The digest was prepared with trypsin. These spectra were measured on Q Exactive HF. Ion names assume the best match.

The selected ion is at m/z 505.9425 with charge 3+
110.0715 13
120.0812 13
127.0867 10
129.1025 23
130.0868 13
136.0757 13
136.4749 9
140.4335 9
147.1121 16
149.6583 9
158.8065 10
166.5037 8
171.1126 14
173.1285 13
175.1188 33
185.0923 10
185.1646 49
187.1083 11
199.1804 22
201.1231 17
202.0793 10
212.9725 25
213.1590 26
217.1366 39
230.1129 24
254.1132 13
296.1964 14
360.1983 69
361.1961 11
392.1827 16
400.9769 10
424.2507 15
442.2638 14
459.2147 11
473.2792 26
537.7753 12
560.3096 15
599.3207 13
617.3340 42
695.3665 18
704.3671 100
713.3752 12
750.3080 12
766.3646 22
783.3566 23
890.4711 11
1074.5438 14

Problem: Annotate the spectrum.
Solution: y1 +R at 175.1188, y3 +GQ at 360.1983, y4 +L at 473.2792, y5 +S at 560.3096, y6 +G at 617.3340, y7 +S at 704.3671, y9 +SV at 890.4711, y11 +PS at 1074.5438, y11(2+) at 537.7753, b2 +VL at 213.1590, b4 +TQ at 442.2638, b7 +PSS at 713.3752, y6-H2O at 599.3207, b3-H2O at 296.1964, b4-H2O at 424.2507, b7-H2O at 695.3665, a2 at 185.1646, int(LG) at 171.1126, int(SL-CO) at 173.1285, int(PS) at 185.0923, int(SV) at 187.1083, int(SL) at 201.1231, int(TQ) at 230.1129

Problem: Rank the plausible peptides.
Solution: VLTQPSSVSGSLGQR (near certain)

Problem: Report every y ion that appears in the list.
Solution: y1, y3, y4, y5, y6, y7, y9 and y11.

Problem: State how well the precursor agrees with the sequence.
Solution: Calculated m/z 505.9424 implies an error of +0.3 ppm.

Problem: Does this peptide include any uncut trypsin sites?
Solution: Missed sites: 0.